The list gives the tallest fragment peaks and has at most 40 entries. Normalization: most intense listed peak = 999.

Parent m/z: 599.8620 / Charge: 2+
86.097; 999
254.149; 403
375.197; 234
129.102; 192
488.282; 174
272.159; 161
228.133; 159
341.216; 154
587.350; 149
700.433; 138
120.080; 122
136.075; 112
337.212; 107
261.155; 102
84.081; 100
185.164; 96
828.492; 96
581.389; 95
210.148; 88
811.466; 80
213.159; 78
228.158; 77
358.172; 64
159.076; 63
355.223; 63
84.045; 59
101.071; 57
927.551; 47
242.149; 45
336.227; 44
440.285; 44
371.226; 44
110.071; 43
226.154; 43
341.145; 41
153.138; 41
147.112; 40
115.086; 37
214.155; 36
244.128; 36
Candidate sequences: {"GTIVQIVINNK": 0.99}
Modified residues: none
Formula: C53H95N15O16
Theoretical neutral mass: 1197.7081 Da
Precursor mass error: +1.1 ppm
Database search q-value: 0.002
Organism: Homo sapiens
Neutral mass: 1197.709 Da
Residues whose order the peaks leave open: G1-T2
What each peak is: [(147.112, "y1 +K"), (261.155, "y2 +N"), (375.197, "y3 +N"), (488.282, "y4 +I"), (587.350, "y5 +V"), (700.433, "y6 +I"), (828.492, "y7 +Q"), (927.551, "y8 +V"), (159.076, "b2 +GT"), (272.159, "b3 +I"), (371.226, "b4 +V"), (129.102, "y1-H2O"), (244.128, "y2-NH3"), (358.172, "y3-NH3"), (811.466, "y7-NH3"), (254.149, "b3-H2O"), (185.164, "int(IV-CO)"), (213.159, "int(IV)"), (214.155, "int(QI-CO)"), (228.133, "int(VQ)"), (242.149, "int(QI)"), (341.216, "int(IVQ)"), (440.285, "int(VQIV)"), (84.045, "imm. Q-NH3"), (84.081, "imm. K-NH3"), (86.097, "imm. L/I"), (101.071, "imm. Q")]

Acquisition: The sample was sourced from Homo sapiens. Recorded for this sample: material: kidney tumour tissue; clinical group: renal cell carcinoma; extract: HLA class I immunopeptides (W6/32 immunoprecipitation); fraction: 5. The peptides were not produced by a protease digestion step. Instrument = Q Exactive HF.